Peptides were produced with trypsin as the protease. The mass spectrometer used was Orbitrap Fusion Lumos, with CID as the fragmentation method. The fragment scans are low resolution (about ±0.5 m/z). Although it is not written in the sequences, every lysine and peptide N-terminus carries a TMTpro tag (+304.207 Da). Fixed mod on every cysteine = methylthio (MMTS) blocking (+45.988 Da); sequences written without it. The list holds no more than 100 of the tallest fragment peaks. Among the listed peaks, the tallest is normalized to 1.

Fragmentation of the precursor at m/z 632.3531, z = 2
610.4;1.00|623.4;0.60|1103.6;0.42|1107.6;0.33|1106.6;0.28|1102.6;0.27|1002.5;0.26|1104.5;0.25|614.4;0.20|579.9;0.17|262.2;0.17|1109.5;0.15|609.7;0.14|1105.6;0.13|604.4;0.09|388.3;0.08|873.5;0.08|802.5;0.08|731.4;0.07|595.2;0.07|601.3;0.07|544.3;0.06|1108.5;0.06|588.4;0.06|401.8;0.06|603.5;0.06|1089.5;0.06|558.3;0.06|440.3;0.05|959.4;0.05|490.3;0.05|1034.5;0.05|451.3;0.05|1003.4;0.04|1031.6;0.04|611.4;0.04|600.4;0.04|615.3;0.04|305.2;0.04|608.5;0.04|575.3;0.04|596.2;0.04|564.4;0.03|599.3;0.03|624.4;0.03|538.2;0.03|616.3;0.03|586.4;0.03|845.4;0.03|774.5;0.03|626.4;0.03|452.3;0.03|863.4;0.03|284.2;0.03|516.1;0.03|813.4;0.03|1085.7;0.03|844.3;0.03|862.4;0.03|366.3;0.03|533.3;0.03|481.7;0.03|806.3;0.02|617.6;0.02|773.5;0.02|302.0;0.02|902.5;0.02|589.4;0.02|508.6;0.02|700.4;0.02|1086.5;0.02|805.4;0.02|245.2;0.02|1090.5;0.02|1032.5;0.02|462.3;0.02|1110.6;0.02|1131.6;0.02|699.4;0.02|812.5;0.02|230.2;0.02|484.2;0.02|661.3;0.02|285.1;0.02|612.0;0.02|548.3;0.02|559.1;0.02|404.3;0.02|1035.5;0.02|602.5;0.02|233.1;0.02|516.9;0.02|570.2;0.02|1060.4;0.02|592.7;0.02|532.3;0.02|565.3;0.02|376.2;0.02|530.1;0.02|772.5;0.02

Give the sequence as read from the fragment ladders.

For precursor m/z 632.3531 and charge 2+: neutral mass 1262.692 Da.

In the y series, reading runs from the C-terminus and begins at water plus a proton (19.018):
y2 262.2: +243.2 = perhaps D + Q, or E + N, or G + W, or R + S (order unknown)
y ion 533.3: +271.1 = perhaps D + R (order unknown)
y ion 902.5: +369.2 = a gap that this step does not resolve
Subtract the last y ion from the whole peptide (MH+): 361.2 = G with the terminal +304.21

b ladder, starting at 1.007 for a proton, read from the N-terminus:
b2 490.3: +489.3 = perhaps A + N, or G + Q, after taking off the terminal +304.21 (order unknown)
b3 603.5: +113.2 = L/I
b4 731.4: +127.9 = Q
b5 802.5: +71.1 = A
b6 873.5: +71.0 = A
b7 1002.5: +129.0 = E
b8 1089.5: +87.0 = S
Remaining mass between the last b ion and MH+ - H2O: 156.2 = R

The complement of y 902.5 lies 128.1 from b 490.3: Q

The peptide comes out as GQLQAAESR, calculated mass 1262.690 Da. The masses do not tell L from I, so that choice is not read from the ladders.

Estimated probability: 0.99
Assignments: 623.4 prec-H2O++ | 1002.5 b7 | 262.2 y2 | 873.5 b6 | 802.5 b5 | 731.4 b4 | 603.5 b3 | 1089.5 b8 | 490.3 b2 | 1003.4 b7 iso1 | 575.3 a3 | 586.4 b3-NH3 | 533.3 y5 | 902.5 y8 | 1090.5 b8 iso1